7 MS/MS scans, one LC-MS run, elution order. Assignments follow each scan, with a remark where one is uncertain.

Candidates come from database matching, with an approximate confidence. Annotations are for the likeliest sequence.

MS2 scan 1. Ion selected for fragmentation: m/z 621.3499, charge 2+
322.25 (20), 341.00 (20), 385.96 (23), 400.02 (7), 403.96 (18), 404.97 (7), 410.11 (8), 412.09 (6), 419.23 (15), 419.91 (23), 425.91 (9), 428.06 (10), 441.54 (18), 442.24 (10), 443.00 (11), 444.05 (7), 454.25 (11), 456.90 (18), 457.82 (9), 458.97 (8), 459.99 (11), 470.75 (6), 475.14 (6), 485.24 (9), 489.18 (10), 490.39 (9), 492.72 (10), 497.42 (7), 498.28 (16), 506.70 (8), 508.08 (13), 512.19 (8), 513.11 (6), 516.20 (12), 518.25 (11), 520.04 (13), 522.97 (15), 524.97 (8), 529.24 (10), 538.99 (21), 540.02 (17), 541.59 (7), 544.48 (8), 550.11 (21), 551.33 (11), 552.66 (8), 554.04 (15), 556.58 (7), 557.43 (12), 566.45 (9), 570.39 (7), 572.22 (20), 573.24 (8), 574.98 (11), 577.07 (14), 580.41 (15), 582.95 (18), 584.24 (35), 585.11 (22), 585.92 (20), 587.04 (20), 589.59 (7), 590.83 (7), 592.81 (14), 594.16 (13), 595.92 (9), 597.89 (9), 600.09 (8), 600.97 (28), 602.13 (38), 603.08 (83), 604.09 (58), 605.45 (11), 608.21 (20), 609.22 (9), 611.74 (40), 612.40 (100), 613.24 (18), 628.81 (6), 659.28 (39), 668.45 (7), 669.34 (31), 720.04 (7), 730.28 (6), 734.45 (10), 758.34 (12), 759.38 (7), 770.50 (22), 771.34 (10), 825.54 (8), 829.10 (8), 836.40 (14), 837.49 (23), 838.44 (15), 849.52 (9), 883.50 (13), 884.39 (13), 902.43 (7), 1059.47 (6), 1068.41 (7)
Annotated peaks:
ion	m/z
b4-NH3	341.00
y8++	385.96
b5-NH3	454.25
b6	572.22
b6 iso1	573.24
precursor-H2O++	611.74
y6	612.40
y6 iso1	613.24
y7	669.34
y8	770.50
y8 iso1	771.34
y9	883.50
Top candidate: AASQLTGPSPIAK selected as M+1
Conf.: 99%

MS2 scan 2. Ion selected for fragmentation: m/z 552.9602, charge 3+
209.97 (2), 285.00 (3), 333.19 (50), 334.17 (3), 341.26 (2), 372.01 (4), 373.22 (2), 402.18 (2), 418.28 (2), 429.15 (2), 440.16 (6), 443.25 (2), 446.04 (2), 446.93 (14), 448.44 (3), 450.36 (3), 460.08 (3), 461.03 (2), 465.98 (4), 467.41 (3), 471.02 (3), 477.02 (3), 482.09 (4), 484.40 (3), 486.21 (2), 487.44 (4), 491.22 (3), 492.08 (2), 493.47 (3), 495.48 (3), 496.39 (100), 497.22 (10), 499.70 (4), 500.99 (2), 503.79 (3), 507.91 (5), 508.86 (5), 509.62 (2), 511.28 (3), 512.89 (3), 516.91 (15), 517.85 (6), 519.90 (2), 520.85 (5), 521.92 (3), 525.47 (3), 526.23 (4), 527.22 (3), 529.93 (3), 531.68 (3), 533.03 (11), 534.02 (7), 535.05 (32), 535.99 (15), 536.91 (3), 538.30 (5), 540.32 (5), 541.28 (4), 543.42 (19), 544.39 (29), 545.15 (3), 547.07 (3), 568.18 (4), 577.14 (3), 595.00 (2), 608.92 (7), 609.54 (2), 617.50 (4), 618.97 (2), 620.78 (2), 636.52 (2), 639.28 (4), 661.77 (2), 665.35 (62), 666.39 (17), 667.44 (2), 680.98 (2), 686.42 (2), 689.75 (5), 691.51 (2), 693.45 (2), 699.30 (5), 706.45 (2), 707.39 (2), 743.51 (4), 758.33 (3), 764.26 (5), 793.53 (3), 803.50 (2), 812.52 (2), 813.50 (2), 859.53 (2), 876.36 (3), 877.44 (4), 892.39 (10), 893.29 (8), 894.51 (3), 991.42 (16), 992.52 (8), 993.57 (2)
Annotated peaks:
ion	m/z
y7++	333.19
y10++ or b13++	446.93
b14++	496.39
y5	511.28
y6	568.18
y7	665.35
y7 iso1	666.39
y10 or b13	892.39
b14	991.42
b14 iso1	992.52
Top candidate: AGGPGGAPAGAGAVPGAPAPR selected as M+1
Conf.: 99%

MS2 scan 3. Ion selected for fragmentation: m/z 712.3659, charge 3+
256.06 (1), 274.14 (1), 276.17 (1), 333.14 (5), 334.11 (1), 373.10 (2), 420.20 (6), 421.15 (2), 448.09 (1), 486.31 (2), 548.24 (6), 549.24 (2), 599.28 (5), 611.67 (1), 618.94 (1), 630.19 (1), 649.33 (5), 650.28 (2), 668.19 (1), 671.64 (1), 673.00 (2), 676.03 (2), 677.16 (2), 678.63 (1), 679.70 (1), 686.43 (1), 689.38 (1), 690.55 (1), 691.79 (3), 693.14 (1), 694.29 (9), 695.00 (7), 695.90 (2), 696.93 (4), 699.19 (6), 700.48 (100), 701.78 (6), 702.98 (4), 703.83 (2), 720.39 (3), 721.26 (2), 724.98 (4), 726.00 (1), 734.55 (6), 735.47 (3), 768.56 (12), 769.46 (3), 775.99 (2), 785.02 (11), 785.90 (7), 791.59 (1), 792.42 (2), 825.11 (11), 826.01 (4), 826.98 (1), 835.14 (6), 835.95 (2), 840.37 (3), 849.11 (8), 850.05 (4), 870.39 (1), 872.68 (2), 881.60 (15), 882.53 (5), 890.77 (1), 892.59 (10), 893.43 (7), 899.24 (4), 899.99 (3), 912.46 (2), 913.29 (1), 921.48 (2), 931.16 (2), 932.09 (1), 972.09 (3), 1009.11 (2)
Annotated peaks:
ion	m/z
b4	373.10
b5	486.31
b6	599.28
b13++	720.39
y12++	724.98
y13++	768.56
y14++	825.11
y15++	881.60
y16++	931.16
Top candidate: DSAVLLSPYHVQEQGTYVK selected as M+1
Conf.: 45%
Other candidates: DSAVILSPYHVQEQGTYVK selected as M+1 (45%)
These differ only by I and L, which have the same mass.

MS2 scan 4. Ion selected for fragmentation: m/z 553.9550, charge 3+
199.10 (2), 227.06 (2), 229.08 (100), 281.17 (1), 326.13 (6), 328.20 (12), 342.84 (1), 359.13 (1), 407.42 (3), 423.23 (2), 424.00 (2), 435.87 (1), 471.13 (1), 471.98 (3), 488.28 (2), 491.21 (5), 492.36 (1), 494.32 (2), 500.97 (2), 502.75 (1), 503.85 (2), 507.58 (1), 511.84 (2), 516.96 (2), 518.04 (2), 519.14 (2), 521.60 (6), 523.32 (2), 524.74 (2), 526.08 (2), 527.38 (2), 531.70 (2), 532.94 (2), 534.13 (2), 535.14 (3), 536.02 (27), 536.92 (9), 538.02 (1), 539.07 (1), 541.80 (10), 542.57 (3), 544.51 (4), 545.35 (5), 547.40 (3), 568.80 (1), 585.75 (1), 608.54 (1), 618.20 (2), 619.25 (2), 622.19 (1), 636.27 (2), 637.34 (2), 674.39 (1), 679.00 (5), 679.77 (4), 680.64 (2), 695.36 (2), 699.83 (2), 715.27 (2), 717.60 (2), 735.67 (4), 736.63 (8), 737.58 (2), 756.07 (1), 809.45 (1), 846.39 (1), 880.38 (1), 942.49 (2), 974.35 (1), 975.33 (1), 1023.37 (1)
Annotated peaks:
ion	m/z
b4++	229.08
b7++	407.42
b8++	471.98
y9-H2O++	536.02
y5	618.20
b12++	699.83
Top candidate: QLLTDLEEVEEVNK selected as M+1
Conf.: 70%

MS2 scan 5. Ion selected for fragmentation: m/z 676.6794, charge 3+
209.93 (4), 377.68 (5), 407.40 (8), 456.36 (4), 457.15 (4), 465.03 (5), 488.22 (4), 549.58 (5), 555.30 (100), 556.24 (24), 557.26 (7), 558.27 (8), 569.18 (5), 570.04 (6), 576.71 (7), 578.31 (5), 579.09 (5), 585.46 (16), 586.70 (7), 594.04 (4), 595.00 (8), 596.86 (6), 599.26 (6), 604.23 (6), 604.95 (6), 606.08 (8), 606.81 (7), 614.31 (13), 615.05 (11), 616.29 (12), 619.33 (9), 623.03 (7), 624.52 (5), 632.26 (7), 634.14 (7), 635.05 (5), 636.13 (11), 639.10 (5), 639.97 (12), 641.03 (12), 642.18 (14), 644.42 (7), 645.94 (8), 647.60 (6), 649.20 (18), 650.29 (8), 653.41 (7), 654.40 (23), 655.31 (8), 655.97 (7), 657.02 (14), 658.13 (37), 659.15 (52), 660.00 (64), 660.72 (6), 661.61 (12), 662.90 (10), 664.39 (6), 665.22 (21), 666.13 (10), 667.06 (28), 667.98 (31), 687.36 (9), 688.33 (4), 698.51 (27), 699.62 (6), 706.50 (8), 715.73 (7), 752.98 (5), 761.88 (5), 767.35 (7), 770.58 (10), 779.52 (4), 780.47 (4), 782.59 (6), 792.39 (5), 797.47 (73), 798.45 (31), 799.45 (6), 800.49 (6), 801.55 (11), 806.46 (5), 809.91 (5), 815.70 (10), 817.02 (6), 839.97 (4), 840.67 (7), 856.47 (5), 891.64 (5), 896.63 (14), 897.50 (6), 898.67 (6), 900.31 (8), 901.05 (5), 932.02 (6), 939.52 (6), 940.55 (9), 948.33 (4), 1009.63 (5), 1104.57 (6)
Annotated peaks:
ion	m/z
y4	488.22
b5-H2O	558.27
b10++	614.31
y5	616.29
y11++	658.13
y6	687.36
y6 iso1	688.33
b12++	706.50
b13++	770.58
y7	800.49
y16++	940.55
Top candidate: FSLDLHQQEEIAQEIAR selected as M+1
Conf.: 99%

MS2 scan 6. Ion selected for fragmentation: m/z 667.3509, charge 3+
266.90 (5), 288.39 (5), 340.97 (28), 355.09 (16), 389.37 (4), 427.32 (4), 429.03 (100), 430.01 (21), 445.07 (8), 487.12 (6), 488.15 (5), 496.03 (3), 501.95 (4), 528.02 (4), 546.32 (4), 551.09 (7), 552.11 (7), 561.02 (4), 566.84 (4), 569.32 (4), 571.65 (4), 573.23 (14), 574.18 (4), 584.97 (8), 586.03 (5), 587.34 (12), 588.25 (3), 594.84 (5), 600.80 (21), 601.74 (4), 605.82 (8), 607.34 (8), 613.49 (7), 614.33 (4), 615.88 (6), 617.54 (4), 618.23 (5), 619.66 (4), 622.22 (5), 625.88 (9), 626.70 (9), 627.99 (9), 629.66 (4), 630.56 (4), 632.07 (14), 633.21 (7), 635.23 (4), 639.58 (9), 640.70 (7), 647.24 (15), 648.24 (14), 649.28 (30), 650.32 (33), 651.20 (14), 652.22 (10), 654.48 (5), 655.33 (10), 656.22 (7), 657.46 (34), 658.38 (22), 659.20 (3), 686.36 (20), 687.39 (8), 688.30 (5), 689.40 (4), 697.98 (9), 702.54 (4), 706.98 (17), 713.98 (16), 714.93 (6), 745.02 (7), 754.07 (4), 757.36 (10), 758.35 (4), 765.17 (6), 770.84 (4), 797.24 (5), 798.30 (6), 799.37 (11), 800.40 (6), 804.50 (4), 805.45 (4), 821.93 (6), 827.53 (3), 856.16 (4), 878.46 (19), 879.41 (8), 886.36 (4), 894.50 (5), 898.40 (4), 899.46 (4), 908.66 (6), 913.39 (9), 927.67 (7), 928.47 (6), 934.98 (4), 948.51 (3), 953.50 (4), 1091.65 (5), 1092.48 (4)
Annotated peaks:
ion	m/z
y5	587.34
y5 iso1	588.25
b10++	600.80
y11++	627.99
b11++	657.46
y6	686.36
y6 iso1	687.39
b12-H2O++	697.98
b12++	706.98
b13++	757.36
y7	799.37
y7 iso1	800.40
b15++	878.46
Top candidate: FHFEPSPMQVLVTELPK selected as M+1
Conf.: 99%

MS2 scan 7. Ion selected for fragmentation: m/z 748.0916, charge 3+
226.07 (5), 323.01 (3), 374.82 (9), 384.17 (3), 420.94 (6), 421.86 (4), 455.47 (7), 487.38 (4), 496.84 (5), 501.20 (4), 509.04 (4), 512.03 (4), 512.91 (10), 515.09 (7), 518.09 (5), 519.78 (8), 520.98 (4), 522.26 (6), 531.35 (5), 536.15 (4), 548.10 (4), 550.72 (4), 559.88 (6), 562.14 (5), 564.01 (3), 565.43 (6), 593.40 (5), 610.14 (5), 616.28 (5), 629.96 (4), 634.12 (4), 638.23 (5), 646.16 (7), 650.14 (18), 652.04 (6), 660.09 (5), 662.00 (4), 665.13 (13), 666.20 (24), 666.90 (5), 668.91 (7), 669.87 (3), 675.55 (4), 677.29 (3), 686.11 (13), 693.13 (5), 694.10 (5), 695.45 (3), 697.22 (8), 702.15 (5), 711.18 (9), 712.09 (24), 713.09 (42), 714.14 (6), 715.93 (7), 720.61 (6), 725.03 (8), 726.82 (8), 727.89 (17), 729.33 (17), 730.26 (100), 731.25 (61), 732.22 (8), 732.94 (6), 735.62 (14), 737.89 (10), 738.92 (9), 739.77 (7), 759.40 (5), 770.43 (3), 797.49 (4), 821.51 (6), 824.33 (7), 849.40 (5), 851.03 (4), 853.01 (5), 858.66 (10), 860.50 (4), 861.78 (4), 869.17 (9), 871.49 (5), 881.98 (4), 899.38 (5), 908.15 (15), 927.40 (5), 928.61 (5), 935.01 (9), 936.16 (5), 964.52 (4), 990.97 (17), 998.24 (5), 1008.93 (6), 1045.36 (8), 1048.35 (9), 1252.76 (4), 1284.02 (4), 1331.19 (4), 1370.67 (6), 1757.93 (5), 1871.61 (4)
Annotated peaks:
ion	m/z
y4	487.38
b12++	650.14
b13++	686.11
b16++	821.51
y16++	858.66
b17-H2O++	869.17
y8	871.49
y17++	908.15
b18++	935.01
y18++	964.52
b19++	990.97
b20++	1048.35
b13	1370.67
Top candidate: SLLIVAEDLESEALGTLIINK selected as M+1
Conf.: 75%

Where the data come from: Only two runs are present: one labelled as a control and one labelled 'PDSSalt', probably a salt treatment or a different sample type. Peptides were produced with trypsin as the protease. Ions fragmented via CID. Fragment tolerance: 0.5 m/z.